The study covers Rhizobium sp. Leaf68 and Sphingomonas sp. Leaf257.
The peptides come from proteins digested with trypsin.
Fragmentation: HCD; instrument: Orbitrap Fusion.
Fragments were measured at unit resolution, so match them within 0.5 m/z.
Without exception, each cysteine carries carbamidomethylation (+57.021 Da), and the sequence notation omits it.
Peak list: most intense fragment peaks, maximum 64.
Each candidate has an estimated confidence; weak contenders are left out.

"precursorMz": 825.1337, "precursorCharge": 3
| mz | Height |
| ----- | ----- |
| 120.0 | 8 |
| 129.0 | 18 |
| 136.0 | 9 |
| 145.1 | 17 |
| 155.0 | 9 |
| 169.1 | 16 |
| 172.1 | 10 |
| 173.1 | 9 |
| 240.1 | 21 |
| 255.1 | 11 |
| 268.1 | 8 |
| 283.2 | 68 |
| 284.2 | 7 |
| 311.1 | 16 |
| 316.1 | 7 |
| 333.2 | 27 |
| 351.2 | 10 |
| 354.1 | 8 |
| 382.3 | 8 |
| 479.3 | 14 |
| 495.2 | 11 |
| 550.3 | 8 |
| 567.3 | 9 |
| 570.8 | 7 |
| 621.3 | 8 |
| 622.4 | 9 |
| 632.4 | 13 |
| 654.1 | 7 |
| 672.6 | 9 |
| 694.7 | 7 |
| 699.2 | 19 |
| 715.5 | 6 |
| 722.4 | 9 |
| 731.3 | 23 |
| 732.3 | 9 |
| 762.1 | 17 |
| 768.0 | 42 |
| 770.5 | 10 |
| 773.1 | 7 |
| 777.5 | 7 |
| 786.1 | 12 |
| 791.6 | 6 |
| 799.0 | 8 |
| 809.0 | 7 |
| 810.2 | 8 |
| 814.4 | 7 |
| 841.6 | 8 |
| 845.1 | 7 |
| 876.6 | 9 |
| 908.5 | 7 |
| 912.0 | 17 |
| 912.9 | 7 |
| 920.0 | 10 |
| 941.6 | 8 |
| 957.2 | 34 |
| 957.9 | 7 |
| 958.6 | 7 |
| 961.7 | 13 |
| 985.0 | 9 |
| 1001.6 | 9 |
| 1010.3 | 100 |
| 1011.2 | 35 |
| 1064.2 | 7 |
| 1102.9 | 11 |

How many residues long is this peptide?
It has 24 residues.

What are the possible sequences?
TAPGQPVAAGVKPLEVQVVALDWK
P(correct): 0.99

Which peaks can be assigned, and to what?
129.0 (y1-H2O), 145.1 (a2), 155.0 (b2-H2O), 316.1 (y2-NH3), 333.2 (y2), 632.4 (y5), 699.2 (y12^2+), 722.4 (b8), 731.3 (y6), 732.3 (y6 isotope), 768.0 (y22^3+), 791.6 (y23^3+), 876.6 (y16^2+), 912.0 (y17^2+), 941.6 (y8-NH3), 957.2 (b20^2+), 958.6 (y8), 961.7 (y18^2+), 1010.3 (y19^2+), 1102.9 (y21^2+)

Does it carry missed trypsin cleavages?
The peptide contains none.